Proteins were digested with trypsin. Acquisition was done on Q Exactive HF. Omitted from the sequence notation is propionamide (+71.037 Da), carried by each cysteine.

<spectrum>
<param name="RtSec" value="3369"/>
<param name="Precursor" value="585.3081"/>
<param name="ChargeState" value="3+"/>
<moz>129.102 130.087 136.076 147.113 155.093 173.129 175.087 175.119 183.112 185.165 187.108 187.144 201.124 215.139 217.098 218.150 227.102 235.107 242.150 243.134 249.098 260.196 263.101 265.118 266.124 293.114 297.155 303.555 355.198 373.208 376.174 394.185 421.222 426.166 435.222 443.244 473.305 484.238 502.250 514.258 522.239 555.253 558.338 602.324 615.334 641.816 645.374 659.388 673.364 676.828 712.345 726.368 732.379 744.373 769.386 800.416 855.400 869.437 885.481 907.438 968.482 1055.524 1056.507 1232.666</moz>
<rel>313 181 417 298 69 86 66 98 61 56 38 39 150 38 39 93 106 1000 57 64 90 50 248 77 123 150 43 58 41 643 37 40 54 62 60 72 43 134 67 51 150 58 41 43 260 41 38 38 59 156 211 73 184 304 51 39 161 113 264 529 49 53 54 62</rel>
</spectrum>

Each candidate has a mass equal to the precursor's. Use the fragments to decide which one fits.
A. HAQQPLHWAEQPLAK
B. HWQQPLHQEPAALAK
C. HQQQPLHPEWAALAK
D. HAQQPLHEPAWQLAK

The peptide is HQQQPLHPEWAALAK (C). b and y ions matched: 3 for A, 6 for B, 15 for C and 4 for D.

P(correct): 0.99
Explained peaks: 129.10 y1-18; 130.09 y1-17; 147.11 y1; 201.12 y2-17; 218.15 y2; 249.10 b2-17; 266.12 b2; 376.17 b3-18; 394.19 b3; 435.22 b7^2; 443.24 y8^2; 473.31 y5; 522.24 b4; 555.25 internal PEWAA; 659.39 y6; 676.83 b11^2; 712.35 b12^2; 732.38 b6; 800.42 y14-17^2; 869.44 b7; 885.48 y8; 1232.67 y11